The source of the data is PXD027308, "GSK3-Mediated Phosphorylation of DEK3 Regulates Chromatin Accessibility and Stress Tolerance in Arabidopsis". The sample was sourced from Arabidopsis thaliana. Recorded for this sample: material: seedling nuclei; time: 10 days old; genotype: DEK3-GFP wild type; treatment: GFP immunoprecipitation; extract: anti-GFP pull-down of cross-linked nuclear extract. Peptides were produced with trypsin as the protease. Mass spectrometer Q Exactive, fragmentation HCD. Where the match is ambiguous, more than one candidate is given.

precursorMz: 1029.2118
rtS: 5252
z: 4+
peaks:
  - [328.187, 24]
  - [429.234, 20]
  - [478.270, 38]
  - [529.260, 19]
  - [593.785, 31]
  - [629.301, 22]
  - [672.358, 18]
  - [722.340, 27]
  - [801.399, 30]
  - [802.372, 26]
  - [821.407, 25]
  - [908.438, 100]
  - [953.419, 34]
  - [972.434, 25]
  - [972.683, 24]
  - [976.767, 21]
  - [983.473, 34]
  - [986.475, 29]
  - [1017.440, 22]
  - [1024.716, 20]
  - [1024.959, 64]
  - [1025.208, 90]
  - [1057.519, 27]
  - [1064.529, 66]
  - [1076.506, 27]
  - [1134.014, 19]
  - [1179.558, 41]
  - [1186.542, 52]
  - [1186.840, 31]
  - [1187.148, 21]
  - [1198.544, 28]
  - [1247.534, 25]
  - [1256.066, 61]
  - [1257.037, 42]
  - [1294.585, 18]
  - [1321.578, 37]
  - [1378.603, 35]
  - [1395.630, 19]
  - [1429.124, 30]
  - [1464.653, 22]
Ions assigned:
478.270: y4
722.340: y6 +ED
821.407: y7 +V
908.438: y8 +S
1064.529: y10 +GV
1179.558: y11 +D
1294.585: y12 +D
1395.630: y13 +T
983.473: y18^2+
1076.506: y20^2+ +AD
1134.014: y21^2+ +D
1198.544: y22^2+ +E
1256.066: y23^2+ +D
1321.578: y24^2+ +M
1378.603: y25^2+ +N
1429.124: y26^2+ +T
1464.653: y27^2+ +A
976.767: y27^3+
328.187: b3 +VEV
429.234: b4 +T
672.358: b6 +KD
801.399: b7 +E
986.475: b9 +GQ
1057.519: b10 +A
529.260: b10^2+
593.785: b11^2+ +E
629.301: b12^2+ +A
802.372: b15^2+ +TNM
1017.440: b19^2+
1247.534: y23-NH3^2+
1024.716: parent-H2O^4+
1024.959: parent-NH3^4+
1025.208: parent-NH3^4+ M+1
Top hit: VEVTKDEGQAEATNMDEDADGKKEQTDDGVSVEDTVMK
Probability correct: 99%
Formula: C165H269N45O73S2
Calculated mass: 4112.8162 Da
Precursor error: +0.5 ppm
Share of listed intensity explained: 83%